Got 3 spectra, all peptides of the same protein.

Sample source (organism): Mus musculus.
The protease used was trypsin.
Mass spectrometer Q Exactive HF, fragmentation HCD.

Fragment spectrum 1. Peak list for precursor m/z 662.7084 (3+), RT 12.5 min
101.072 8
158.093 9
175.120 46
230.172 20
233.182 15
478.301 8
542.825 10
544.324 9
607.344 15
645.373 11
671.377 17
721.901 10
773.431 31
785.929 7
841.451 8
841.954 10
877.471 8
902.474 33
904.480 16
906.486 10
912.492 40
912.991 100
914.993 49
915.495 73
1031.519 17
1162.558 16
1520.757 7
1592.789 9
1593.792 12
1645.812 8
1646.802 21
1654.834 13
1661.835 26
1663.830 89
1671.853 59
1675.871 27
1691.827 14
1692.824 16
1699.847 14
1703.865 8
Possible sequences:
* [TMTpro]-SK[TMTpro]MEEQTQQIR (secure, 99%)
Assignments:
101.072 8 Q immonium
158.093 9 y(1)-NH3
175.120 46 y(1)
230.172 20 unassigned
233.182 15 unassigned
478.301 8 b(3)^2
542.825 10 b(4)^2
544.324 9 y(4)
607.344 15 b(5)^2
645.373 11 y(5)
671.377 17 b(6)^2
721.901 10 b(7)^2
773.431 31 y(6)
785.929 7 b(8)^2
841.451 8 b(9)-NH3^2
841.954 10 b(9)-NH3^2 iso1
877.471 8 unassigned
902.474 33 y(7)
904.480 16 unassigned
906.486 10 unassigned
912.492 40 unassigned
912.991 100 unassigned
914.993 49 unassigned
915.495 73 unassigned
1031.519 17 y(8)
1162.558 16 y(9)
1520.757 7 unassigned
1592.789 9 unassigned
1593.792 12 unassigned
1645.812 8 unassigned
1646.802 21 unassigned
1654.834 13 unassigned
1661.835 26 unassigned
1663.830 89 unassigned
1671.853 59 unassigned
1675.871 27 unassigned
1691.827 14 unassigned
1692.824 16 unassigned
1699.847 14 unassigned
1703.865 8 unassigned

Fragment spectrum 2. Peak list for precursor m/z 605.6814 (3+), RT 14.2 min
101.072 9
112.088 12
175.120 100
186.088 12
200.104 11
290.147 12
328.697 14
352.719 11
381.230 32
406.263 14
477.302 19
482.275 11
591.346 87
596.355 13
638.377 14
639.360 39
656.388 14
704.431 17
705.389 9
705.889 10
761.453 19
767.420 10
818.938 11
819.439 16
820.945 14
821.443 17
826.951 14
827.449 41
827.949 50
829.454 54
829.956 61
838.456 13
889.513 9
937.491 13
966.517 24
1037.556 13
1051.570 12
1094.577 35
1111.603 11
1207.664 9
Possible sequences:
* [TMTpro]-TANLGAGAAQPLRDR (secure, 99%)
Assignments:
101.072 9 Q immonium
112.088 12 R-NH3 immonium
175.120 100 y(1)
186.088 12 int. AN
200.104 11 int. AQ
290.147 12 y(2)
328.697 14 y(5)^2
352.719 11 unassigned
381.230 32 unassigned
406.263 14 b(1)
477.302 19 b(2)
482.275 11 int. PLRD
591.346 87 b(3)
596.355 13 unassigned
638.377 14 y(5)-H2O
639.360 39 y(5)-NH3
656.388 14 y(5)
704.431 17 b(4)
705.389 9 y(14)^2
705.889 10 y(14)^2 iso1
761.453 19 b(5)
767.420 10 y(6)-NH3
818.938 11 unassigned
819.439 16 unassigned
820.945 14 unassigned
821.443 17 unassigned
826.951 14 unassigned
827.449 41 unassigned
827.949 50 unassigned
829.454 54 unassigned
829.956 61 unassigned
838.456 13 y(7)-NH3
889.513 9 b(7)
937.491 13 unassigned
966.517 24 y(9)-NH3
1037.556 13 y(10)-NH3
1051.570 12 unassigned
1094.577 35 y(11)-NH3
1111.603 11 y(11)
1207.664 9 y(12)-NH3

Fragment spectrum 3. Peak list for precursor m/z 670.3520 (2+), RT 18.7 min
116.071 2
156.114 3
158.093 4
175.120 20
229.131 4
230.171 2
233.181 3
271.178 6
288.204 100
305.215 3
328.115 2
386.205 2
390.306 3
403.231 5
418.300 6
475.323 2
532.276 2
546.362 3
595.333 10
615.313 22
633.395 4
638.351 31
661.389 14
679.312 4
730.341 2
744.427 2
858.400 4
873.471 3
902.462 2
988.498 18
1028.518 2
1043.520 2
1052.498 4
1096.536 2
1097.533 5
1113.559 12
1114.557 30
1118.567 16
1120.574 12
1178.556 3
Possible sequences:
* [TMTpro]-LGADM[Oxidation]EDLR (secure, 99%)
Assignments:
116.071 2 unassigned
156.114 3 unassigned
158.093 4 y(1)-NH3
175.120 20 y(1)
229.131 4 unassigned
230.171 2 unassigned
233.181 3 unassigned
271.178 6 y(2)-NH3
288.204 100 y(2)
305.215 3 whole tag
328.115 2 unassigned
386.205 2 y(3)-NH3
390.306 3 a(1)
403.231 5 y(3)
418.300 6 b(1)
475.323 2 b(2)
532.276 2 y(4)
546.362 3 b(3)
595.333 10 unassigned
615.313 22 y(5)-CH4SO
633.395 4 a(4)
638.351 31 parent-CH4SO^2
661.389 14 b(4)
679.312 4 y(5)
730.341 2 y(6)-CH4SO
744.427 2 b(5)-CH4SO
858.400 4 y(8)-CH4SO
873.471 3 b(6)-CH4SO
902.462 2 unassigned
988.498 18 b(7)-CH4SO
1028.518 2 unassigned
1043.520 2 unassigned
1052.498 4 b(7)
1096.536 2 unassigned
1097.533 5 unassigned
1113.559 12 unassigned
1114.557 30 unassigned
1118.567 16 unassigned
1120.574 12 unassigned
1178.556 3 unassigned

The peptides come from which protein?
Apolipoprotein E (Apoe, P08226).

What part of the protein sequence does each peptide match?
LGADMEDLR (114-122), TANLGAGAAQPLRDR (202-216), SKMEEQTQQIR (251-261).

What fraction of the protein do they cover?
35 of 311 residues, which is 11%.